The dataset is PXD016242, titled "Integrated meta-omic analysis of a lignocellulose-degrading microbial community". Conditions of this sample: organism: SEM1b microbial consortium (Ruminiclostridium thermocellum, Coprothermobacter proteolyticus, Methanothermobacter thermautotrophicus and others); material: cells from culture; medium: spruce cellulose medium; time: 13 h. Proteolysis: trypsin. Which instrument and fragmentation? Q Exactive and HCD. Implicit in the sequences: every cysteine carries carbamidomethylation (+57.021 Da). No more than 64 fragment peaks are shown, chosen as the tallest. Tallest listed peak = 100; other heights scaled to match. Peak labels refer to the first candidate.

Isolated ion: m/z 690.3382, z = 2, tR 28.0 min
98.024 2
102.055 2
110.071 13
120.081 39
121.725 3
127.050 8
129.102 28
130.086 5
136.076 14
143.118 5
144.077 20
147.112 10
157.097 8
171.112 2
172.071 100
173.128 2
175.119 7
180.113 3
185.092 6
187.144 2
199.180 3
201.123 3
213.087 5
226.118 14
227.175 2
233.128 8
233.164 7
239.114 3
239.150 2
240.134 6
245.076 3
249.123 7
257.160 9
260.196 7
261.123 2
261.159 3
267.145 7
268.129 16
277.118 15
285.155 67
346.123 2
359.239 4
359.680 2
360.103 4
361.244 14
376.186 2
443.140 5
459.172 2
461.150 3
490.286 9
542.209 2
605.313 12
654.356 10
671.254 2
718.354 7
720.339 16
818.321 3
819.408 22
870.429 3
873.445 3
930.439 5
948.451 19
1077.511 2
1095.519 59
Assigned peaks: 147.11: y1 +K | 260.20: y2 +L | 361.24: y3 +T | 490.29: y4 +E | 605.31: y5 +D | 720.34: y6 +D | 819.41: y7 +V | 948.45: y8 +E | 1095.52: y9 +F | 172.07: b2 +NG | 285.16: b3 +I | 129.10: y1-H2O | 130.09: y1-NH3 | 930.44: y8-H2O | 1077.51: y9-H2O | 267.15: b3-H2O | 268.13: b3-NH3 | 144.08: a2 | 257.16: a3 | 143.12: int(GI-CO) | 171.11: int(GI) | 233.16: int(IF-CO) | 245.08: int(DE) | 249.12: int(FE-CO) | 261.16: int(IF) | 277.12: int(FE) | 346.12: int(DET) | 360.10: int(DDE) | 376.19: int(FEV) | 459.17: int(EVDD) | 461.15: int(DDET) | 102.06: E immonium | 120.08: F immonium
Candidate: NGIFEVDDETLK [confident, 99%]
PTMs: none | Formula: C60H94N14O23 | Monoisotopic mass: 1378.6616 Da | Intensity explained: 77% | Backbone bonds with an ion: 10 of 11 | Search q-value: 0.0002 | Neutral mass: 1378.662 Da | Order taken from the database: N1-G2